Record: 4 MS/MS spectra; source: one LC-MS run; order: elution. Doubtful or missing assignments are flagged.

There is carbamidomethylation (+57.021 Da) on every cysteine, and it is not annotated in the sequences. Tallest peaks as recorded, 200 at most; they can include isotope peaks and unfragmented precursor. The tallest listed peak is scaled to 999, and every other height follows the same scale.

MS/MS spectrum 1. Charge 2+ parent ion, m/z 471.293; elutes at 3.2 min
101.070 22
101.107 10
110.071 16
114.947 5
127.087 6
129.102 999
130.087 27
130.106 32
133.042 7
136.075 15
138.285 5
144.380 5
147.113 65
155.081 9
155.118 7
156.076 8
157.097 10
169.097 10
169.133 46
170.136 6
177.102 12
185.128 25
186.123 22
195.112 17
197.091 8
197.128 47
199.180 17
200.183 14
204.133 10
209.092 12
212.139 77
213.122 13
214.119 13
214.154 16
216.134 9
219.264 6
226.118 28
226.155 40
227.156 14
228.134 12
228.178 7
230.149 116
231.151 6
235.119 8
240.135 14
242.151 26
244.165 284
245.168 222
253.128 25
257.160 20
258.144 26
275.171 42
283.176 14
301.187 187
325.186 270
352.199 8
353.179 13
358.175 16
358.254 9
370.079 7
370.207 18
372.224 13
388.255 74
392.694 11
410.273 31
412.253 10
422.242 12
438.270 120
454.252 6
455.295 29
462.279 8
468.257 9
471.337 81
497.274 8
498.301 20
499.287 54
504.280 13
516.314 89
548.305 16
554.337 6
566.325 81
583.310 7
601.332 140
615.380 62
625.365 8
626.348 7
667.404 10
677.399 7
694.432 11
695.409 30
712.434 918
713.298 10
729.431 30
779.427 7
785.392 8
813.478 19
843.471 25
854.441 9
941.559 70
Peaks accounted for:
a_1: 101.107
y_1-H2O: 129.102
y_1-NH3: 130.087
y_1-H2O M+1: 130.106
y_1: 147.113
y_2-H2O: 186.123
y_2: 204.133
b_2-H2O: 212.139
b_2-NH3: 213.122
b_2: 230.149
b_2 M+1: 231.151
y_3-H2O: 283.176
y_3: 301.187
y_4-H2O: 370.207
int(PVKS): 412.253
y_5-H2O: 498.301
y_5-NH3: 499.287
y_5: 516.314
int(PVKSPG): 566.325
y_6: 615.380
y_7-NH3: 695.409
y_7: 712.434
y_8: 813.478
Putative peptide: KTPVKSPGK
Match probability: 98%
Molecular formula: C42H76N12O12; Calculated monoisotopic mass: 940.5706 Da; Bonds covered: 7 of 8; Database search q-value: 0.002

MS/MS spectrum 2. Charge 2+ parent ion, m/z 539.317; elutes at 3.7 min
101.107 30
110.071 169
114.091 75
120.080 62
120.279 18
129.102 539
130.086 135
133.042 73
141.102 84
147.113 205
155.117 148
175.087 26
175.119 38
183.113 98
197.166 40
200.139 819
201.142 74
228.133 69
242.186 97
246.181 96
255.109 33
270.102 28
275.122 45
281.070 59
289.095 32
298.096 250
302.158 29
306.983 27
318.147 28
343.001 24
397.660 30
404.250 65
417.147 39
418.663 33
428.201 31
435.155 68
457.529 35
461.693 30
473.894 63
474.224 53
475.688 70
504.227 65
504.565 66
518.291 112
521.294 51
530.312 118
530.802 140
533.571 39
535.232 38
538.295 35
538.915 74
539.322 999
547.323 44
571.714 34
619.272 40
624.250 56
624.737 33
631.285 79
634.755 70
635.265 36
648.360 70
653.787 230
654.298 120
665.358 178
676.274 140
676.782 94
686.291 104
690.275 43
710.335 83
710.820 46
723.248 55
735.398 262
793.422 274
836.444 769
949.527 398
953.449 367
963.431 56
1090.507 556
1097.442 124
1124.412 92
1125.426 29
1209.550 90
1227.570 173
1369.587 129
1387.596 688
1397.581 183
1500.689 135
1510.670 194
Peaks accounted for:
a_1: 101.107
y_1: 175.119
b_2: 242.186
precursor-H2O^2+: 530.312
precursor-NH3^2+: 530.802
y_5: 547.323
y_6: 648.360
y_7: 735.398
y_8: 836.444
y_9: 949.527
Putative peptide: KLTSTSAITR
Match probability: 95%
Molecular formula: C45H84N14O16; Calculated monoisotopic mass: 1076.6190 Da; Bonds covered: 6 of 9; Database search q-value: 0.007
Probably co-isolated: NICHHCGAFNGTVK/3 at m/z 538.91, with y_1 147.113, b_2 228.133, y_2 246.181, y_4 404.250, y_5 518.291, y_6 665.358, y_8 793.422, y_9 953.449, y_10 1090.507, b_9 1097.442, y_11 1227.570, y_12 1387.596, y_13 1500.689

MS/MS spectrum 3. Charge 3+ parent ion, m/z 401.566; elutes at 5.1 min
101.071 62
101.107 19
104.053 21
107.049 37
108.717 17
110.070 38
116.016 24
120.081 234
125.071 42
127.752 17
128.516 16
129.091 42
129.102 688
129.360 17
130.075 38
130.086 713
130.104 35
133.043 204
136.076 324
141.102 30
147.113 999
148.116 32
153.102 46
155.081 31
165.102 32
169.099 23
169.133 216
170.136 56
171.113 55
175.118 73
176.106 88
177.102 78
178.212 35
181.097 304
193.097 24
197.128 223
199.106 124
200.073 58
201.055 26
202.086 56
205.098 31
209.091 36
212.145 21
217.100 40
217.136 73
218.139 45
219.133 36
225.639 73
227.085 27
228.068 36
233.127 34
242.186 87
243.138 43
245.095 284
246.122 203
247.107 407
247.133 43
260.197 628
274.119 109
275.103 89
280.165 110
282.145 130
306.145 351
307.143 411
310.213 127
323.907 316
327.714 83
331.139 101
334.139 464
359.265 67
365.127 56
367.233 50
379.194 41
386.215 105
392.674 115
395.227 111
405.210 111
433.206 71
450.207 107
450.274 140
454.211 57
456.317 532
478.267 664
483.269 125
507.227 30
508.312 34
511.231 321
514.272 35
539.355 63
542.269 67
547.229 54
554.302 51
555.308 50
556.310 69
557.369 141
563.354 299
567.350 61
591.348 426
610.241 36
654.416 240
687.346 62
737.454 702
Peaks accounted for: -
Putative peptide: not identified

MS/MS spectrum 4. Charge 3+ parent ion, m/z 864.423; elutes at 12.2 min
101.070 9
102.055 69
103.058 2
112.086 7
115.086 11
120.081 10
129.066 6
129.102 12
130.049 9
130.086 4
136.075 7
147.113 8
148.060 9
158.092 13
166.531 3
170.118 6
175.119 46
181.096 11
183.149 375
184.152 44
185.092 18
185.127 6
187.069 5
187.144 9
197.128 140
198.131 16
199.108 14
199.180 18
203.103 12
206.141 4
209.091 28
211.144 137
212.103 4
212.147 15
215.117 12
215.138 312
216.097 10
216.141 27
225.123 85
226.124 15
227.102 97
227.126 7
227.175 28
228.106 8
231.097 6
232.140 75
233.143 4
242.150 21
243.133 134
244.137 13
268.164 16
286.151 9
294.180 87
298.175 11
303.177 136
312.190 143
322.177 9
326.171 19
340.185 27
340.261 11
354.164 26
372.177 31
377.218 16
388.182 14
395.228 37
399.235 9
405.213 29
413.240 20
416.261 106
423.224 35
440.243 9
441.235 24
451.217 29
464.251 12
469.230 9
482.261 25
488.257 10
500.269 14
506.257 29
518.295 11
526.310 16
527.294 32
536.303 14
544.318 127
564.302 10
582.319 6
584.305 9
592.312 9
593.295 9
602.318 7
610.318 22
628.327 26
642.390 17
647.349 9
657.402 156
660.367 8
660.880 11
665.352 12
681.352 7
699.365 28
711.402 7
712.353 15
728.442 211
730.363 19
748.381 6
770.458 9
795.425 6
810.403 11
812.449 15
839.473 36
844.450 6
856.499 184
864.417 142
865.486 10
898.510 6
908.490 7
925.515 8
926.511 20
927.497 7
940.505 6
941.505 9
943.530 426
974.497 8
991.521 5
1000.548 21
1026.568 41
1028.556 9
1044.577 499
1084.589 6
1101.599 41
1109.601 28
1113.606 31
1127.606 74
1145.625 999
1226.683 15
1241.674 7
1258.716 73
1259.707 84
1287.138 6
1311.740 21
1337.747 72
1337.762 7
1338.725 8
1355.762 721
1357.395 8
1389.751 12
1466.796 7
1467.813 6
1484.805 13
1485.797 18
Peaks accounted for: -
Putative peptide: no peptide assigned

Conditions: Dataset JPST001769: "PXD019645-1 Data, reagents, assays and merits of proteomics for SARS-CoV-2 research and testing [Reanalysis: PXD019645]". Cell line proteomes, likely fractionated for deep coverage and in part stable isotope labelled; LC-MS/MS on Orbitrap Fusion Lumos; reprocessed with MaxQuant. Protease for the digest: trypsin. The spectra were recorded on Orbitrap Fusion Lumos.